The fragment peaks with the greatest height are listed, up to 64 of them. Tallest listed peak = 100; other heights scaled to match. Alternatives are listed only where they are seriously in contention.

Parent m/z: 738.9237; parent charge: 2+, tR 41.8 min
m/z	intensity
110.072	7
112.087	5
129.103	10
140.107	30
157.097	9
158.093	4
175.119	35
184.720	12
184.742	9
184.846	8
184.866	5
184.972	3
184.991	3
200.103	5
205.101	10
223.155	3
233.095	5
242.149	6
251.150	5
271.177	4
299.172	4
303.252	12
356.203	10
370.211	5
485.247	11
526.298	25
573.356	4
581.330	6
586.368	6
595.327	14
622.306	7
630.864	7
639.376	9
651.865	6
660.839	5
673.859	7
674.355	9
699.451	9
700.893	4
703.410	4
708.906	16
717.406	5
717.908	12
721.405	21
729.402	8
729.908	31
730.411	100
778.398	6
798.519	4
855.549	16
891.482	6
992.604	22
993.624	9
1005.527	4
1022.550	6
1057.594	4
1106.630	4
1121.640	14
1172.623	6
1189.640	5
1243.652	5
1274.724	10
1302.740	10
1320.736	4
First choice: AQREHGVLGGK[+56.0262]LR 90%
Modifications: propionylation on K11
Molecular formula: C63H109N23O18
Precursor mass error: +0.5 ppm
Backbone bonds with an ion: 11 of 12
Protein: Putative hydrolase DDAH2 (DDAH2, O95865)
Protein positions: 41-53
Organism: Homo sapiens
Order not fixed by the main ion series: none
Explained peaks:
- 110.072: H immonium
- 112.087: R-NH3 immonium
- 129.103: internal GV-CO
- 157.097: internal GV
- 158.093: y1-NH3
- 175.119: y1
- 200.103: b2
- 242.149: internal GK[+56.0262]
- 271.177: y2-NH3
- 299.172: internal GGK[+56.0262]
- 356.203: b3
- 485.247: b4
- 586.368: y5
- 595.327: b11++
- 622.306: b5
- 630.864: y11-NH3++
- 639.376: y11++
- 651.865: b12++
- 699.451: y6
- 703.410: y12++
- 729.908: prec-H2O++
- 730.411: prec-NH3++
- 778.398: b7
- 798.519: y7
- 855.549: y8
- 891.482: b8
- 992.604: y9
- 1005.527: b10
- 1121.640: y10
- 1172.623: b11-NH3
- 1189.640: b11
- 1302.740: b12

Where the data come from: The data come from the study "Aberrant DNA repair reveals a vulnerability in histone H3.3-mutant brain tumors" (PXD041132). The sample was sourced from Homo sapiens. The study asks how pediatric glioma histone H3.3 mutations (K27M, G34R, G34V) affect histone modifications alongside aberrant DNA repair. U2OS cells expressing SNAP-tagged wild-type or mutant H3.3 were extracted, and histone bands were profiled for post-translational modifications by label-free LC-MS/MS, with solvent blanks included. The sample: strain: U2OS; material: cells (histone gel bands from total extract). Proteolysis was carried out with trypsin. Acquired on Q Exactive HF with HCD.